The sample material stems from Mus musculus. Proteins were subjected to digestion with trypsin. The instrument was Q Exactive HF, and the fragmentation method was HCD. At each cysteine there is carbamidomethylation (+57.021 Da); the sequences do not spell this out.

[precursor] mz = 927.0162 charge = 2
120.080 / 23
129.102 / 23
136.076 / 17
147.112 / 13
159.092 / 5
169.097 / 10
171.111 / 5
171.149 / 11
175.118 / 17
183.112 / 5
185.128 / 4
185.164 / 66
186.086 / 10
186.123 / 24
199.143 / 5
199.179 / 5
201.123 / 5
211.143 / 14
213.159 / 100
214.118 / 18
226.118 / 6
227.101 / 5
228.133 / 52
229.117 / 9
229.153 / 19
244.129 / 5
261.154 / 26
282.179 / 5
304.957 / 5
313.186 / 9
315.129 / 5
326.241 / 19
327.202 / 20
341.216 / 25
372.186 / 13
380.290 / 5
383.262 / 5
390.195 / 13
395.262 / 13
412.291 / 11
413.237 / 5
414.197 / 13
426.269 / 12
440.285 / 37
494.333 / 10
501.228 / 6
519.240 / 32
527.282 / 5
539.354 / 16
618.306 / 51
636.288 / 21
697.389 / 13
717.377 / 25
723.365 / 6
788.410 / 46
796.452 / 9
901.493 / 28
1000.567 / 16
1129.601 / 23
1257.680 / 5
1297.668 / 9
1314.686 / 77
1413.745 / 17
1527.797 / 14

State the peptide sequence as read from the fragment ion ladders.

In neutral form, the 2+ precursor at m/z 927.0162 has a mass of 1852.018 Da.

y series, read from the C-terminus, beginning at water plus a proton (19.018):
y1 147.112: +128.094 = K
y2 261.154: +114.042 = N
y3 390.195: +129.041 = E
y4 519.240: +129.045 = E
y5 618.306: +99.066 = V
y6 717.377: +99.071 = V
y7 788.410: +71.033 = A
y8 901.493: +113.083 = L/I
y9 1000.567: +99.074 = V
y10 1129.601: +129.034 = E
y11 1257.680: +128.079 = Q
y12 1314.686: +57.006 = G
y13 1413.745: +99.059 = V
y14 1527.797: +114.052 = N
From the final y ion to the full peptide (MH+): 325.23 = unidentified residues

For the b series, read from the N-terminus and start from a proton (1.007):
b2 213.159: +212.152 = a gap (could be L/I + V, in either order)
b3 326.241: +113.082 = L/I
b4 440.285: +114.044 = N
b5 539.354: +99.069 = V

What the steps support is [212.152 Da]LNVGQEVLAVVEENK; they leave the rest open. I and L are not distinguished.

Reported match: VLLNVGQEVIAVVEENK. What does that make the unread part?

212.152 = VL (calculated 212.152)
Its calculated mass is 1852.031 Da, and the precursor gives 1852.018.

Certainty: near certain
Fragment annotation: 147.112 -> y1, 261.154 -> y2, 390.195 -> y3, 519.240 -> y4, 618.306 -> y5, 717.377 -> y6, 788.410 -> y7, 901.493 -> y8, 1000.567 -> y9, 1129.601 -> y10, 1257.680 -> y11, 1314.686 -> y12, 1413.745 -> y13, 1527.797 -> y14, 213.159 -> b2, 326.241 -> b3, 440.285 -> b4, 539.354 -> b5, 129.102 -> y1-18, 244.129 -> y2-17, 372.186 -> y3-18, 501.228 -> y4-18, 1297.668 -> y12-17, 185.164 -> a2, 412.291 -> a4, 171.111 -> int(AV), 171.149 -> int(VV-28), 185.128 -> int(IA), 186.086 -> int(GQ), 186.123 -> int(NV-28), 199.143 -> int(VV), 201.123 -> int(EV-28), 214.118 -> int(NV), 228.133 -> int(LN), 229.117 -> int(EV), 315.129 -> int(GQE), 327.202 -> int(LNV), 341.216 -> int(LLN), 383.262 -> int(VIAV), 413.237 -> int(EVIA), 414.197 -> int(VGQE)